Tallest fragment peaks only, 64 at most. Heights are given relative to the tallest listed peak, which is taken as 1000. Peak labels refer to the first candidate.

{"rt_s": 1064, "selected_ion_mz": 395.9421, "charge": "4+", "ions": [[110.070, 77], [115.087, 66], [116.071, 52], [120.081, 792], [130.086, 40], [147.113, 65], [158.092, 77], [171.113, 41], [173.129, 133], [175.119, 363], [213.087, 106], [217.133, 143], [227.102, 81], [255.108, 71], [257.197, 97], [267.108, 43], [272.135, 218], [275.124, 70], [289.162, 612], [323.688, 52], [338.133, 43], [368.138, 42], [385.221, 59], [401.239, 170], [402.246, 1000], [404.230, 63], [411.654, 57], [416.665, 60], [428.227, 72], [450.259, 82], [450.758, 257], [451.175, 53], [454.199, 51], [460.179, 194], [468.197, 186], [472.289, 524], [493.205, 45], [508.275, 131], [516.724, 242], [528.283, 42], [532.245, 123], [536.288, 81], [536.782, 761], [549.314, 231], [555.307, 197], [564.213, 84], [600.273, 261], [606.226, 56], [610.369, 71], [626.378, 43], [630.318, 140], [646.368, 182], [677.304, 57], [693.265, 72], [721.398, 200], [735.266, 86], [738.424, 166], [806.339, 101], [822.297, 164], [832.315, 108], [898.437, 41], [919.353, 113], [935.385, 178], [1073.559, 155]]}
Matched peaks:
y1 +R: 175.119
y2 +N: 289.162
y3 +L: 402.246
y4 +F: 549.314
y5 +P: 646.368
y5²⁺: 323.688
b6: 677.304
b7 +E: 806.339
b8 +E: 935.385
b8²⁺: 468.197
b9²⁺ +P: 516.724
y1-NH3: 158.092
y2-NH3: 272.135
y3-NH3: 385.221
a2: 173.129
internal-EP: 227.102
internal-HE: 267.108
internal-HH: 275.124
internal-HEEP: 493.205
imm. H: 110.070
imm. F: 120.081
Leading candidate: LSSDHHEEPFLNR (prob. 99%)
Modified residues: none | Chemical formula: C68H101N21O23 | Mass error: +0.9 ppm | Protein match: Ras-GAP domain-containing protein (SMACR_02368, A0A8S8ZSU8) | Position in protein: 851-863 | Taxon: Sordaria macrospora | Precursor neutral mass: 1579.739 Da | Residues the ladder does not order: L1-H6

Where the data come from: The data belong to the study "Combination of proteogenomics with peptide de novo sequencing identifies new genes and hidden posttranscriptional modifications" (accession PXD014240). Taxon: Sordaria macrospora. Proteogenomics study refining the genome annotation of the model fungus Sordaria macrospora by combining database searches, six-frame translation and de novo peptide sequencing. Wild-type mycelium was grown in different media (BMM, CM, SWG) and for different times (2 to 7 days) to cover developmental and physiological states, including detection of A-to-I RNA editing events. Sample conditions: strain: R19027 (wild type); genotype: wild type; genome: PRJNA391581; material: mycelium; time: 7 days; medium: BMM liquid medium; method: trypsin digestion, pH 8. Digestion of the proteins employed trypsin.